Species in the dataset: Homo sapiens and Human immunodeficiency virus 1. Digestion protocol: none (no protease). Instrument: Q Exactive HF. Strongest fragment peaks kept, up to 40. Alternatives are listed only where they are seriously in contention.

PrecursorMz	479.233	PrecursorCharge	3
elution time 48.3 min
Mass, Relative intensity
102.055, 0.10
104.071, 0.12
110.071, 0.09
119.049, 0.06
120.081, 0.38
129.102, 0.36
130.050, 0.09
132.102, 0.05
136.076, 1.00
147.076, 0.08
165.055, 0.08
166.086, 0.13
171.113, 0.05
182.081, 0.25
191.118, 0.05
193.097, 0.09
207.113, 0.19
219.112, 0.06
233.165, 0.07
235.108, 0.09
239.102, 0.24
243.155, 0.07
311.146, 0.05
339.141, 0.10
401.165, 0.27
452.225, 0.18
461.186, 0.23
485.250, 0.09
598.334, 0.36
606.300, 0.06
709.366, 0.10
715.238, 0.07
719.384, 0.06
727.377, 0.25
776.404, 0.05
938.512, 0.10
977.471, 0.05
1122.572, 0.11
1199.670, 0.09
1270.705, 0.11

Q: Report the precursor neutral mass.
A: Take the m/z, subtract 1.00728, multiply what remains by 3, and you get 1434.677 Da.

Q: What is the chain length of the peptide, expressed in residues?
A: The peptide is 11 residues long.

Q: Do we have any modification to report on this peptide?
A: The answer is no.

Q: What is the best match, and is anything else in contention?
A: NSKESYELRYF, 99%

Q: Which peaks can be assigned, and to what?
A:
ion	m/z
immonium Y	136.076
immonium F	120.081
y4	598.334
y5	727.377
y1	166.086
y5-H2O	709.366
immonium E	102.055
y3	485.250
y7	977.471

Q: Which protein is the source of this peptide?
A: Large ribosomal subunit protein eL22 (RPL22, P35268, Homo sapiens), residues 105 to 115.

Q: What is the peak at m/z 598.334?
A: The ion y4 gives the peak at m/z 598.334; it corresponds to the last 4 residues (LRYF), charge 1+.